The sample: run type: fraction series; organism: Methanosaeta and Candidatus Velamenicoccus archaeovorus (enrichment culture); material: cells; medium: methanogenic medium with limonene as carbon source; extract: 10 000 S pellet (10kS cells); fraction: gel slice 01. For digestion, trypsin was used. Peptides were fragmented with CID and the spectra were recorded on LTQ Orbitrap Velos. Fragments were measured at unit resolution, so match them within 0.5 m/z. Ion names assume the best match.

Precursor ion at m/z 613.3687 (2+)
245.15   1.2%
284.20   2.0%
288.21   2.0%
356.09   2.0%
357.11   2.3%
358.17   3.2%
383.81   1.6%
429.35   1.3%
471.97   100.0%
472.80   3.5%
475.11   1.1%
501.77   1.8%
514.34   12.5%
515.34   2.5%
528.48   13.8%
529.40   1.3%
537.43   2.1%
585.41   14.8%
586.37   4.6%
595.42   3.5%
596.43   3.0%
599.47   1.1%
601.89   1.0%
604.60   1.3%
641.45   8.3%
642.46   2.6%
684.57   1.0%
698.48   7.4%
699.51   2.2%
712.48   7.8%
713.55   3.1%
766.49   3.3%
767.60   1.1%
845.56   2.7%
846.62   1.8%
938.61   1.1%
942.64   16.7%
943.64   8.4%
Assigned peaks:
288.21	y2
514.34	y4
585.41	y5
698.48	y6
845.56	y7
942.64	y8
471.97	y8^2+
284.20	b3
641.45	b6
712.48	b7
938.61	b9
528.48	y9^2+ or b5
515.34	y4 isotope
586.37	y5 isotope
642.46	b6 isotope
699.51	y6 isotope
713.55	b7 isotope
846.62	y7 isotope
943.64	y8 isotope
Top hit: LGLPFIAPELR
Probability: 99%
Mods: none; Chemical formula: C59H96N14O14; Calculated monoisotopic mass: 1224.7230 Da; Precursor mass error: -0.2 ppm; Intensity explained: 85%; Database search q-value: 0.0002; Stretches of unproven order: L1-L3, P8-E9, L10-R11